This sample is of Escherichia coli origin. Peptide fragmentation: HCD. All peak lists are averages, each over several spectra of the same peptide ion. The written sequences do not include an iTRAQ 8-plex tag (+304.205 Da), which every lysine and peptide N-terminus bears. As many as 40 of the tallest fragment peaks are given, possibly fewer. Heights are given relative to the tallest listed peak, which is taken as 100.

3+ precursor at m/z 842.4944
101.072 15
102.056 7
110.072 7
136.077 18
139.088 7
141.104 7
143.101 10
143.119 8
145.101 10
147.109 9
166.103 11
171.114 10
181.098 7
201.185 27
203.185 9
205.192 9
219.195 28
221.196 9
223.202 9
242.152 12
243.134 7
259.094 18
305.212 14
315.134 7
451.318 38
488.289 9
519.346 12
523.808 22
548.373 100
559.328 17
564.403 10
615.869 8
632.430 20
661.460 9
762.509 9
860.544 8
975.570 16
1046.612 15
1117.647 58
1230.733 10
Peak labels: 548.373 (y2), 1117.647 (b8), 451.318 (y1), 632.430 (b3), 136.077 (Y immonium), 975.570 (b6), 1046.612 (b7), 305.212 (cleaved tag), 519.346 (b2), 242.152 (int. IAG), 171.114 (int. GL), 1230.733 (b9), 762.509 (y4), 661.460 (y3), 860.544 (b5), 143.119 (int. GL-28), 102.056 (E immonium), 243.134 (int. LE)
Putative peptide: TLILDDAAIAGLEYTLPK
Chance of being right: 99%
PTMs: only the fixed ones
Molecular formula: C102[13C]14H193N25[15N]2O34
Monoisotopic mass: 2524.4614 Da
Intensity explained: 58%
Cleavages seen: 11 of 17
Organism: Escherichia coli